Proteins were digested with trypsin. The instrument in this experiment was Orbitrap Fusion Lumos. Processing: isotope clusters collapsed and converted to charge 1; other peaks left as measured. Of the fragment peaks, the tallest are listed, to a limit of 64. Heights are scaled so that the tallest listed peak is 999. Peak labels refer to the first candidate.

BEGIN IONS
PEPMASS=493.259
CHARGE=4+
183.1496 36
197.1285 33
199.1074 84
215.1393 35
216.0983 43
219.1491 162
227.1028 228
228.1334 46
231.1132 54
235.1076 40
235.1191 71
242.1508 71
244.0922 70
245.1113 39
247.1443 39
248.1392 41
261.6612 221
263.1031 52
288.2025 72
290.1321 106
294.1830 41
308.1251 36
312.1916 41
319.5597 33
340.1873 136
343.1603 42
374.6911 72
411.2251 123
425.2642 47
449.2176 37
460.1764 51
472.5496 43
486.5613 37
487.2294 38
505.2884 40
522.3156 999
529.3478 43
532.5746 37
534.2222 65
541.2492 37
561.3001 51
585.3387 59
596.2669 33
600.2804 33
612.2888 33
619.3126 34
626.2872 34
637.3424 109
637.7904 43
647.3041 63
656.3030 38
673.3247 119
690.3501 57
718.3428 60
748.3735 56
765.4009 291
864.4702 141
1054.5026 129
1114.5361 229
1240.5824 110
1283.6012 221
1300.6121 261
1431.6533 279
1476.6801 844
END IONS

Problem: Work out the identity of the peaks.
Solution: 261.6612 -> y4++ | 288.2025 -> y2 | 308.1251 -> b3 | 340.1873 -> PEI internal | 343.1603 -> VQD internal | 374.6911 -> y6-NH3++ | 411.2251 -> PEIA internal | 425.2642 -> y3 | 505.2884 -> y4-NH3 | 522.3156 -> y4 | 534.2222 -> b5 | 561.3001 -> y9-H2O++ | 619.3126 -> a6 | 637.3424 -> y5 | 647.3041 -> b6 | 690.3501 -> a7 | 718.3428 -> b7 | 748.3735 -> y6-NH3 | 765.4009 -> y6 | 864.4702 -> y7

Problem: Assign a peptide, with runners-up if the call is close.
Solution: SGYPEIALQFVQDPHIR
ID confidence: 0.99

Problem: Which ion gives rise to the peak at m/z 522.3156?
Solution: Identity of m/z 522.3156: y4 - the last 4 residues (PHIR), charge 1+.